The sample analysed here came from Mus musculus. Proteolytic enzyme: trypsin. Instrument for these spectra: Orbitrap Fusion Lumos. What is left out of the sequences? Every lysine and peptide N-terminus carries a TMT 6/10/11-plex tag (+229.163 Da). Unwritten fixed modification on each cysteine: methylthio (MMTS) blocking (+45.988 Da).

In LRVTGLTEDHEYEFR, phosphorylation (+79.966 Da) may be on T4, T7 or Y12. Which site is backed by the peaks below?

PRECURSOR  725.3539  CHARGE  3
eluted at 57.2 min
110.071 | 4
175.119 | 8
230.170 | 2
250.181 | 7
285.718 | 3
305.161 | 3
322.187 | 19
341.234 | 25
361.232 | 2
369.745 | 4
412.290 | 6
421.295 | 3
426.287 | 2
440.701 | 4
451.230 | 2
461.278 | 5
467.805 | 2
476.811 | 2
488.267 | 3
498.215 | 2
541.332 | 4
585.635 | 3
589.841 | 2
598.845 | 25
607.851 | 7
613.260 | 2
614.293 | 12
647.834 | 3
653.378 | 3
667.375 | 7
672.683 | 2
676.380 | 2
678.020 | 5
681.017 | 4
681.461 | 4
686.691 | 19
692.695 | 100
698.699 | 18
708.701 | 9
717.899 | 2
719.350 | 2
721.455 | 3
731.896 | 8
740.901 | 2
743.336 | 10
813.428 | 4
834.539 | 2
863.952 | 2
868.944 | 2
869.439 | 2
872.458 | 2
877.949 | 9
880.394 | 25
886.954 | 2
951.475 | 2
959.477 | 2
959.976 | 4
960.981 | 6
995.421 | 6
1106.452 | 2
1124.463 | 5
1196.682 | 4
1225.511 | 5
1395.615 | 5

So it is T4: LRVT(ph)GLTEDHEYEFR. y(9)++ at 613.260, y(9) at 1225.511 and y(11) at 1395.615 can be matched with the modification on T4, but not with it on T7. y(4) at 614.293, y(5) at 743.336 and y(6) at 880.394 will fit T4 but will not fit Y12.

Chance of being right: 0.99
Interpreted peaks: 175.12 (y(1)), 322.19 (y(2)), 451.23 (y(3)), 614.29 (y(4)), 743.34 (y(5)), 880.39 (y(6)), 440.70 (y(6)++), 995.42 (y(7)), 498.22 (y(7)++), 1124.46 (y(8)), 1225.51 (y(9)), 613.26 (y(9)++), 1395.62 (y(11)), 250.18 (b(2)++), 647.83 (b(9)++), 305.16 (y(2)-NH3), 1106.45 (y(8)-H2O), 681.46 (b(4)-H3PO4), 341.23 (b(4)-H3PO4++), 369.75 (b(5)-H3PO4++), 426.29 (b(6)-H3PO4++), 476.81 (b(7)-H3PO4++), 541.33 (b(8)-H3PO4++), 1196.68 (b(9)-H3PO4), 598.85 (b(9)-H3PO4++), 667.38 (b(10)-H3PO4++), 731.90 (b(11)-H3PO4++), 813.43 (b(12)-H3PO4++), 877.95 (b(13)-H3PO4++), 951.48 (b(14)-H3PO4++), 692.70 (parent-H3PO4+++), 719.35 (parent-H2O+++), 110.07 (imm(H)), 230.17 (tag ion)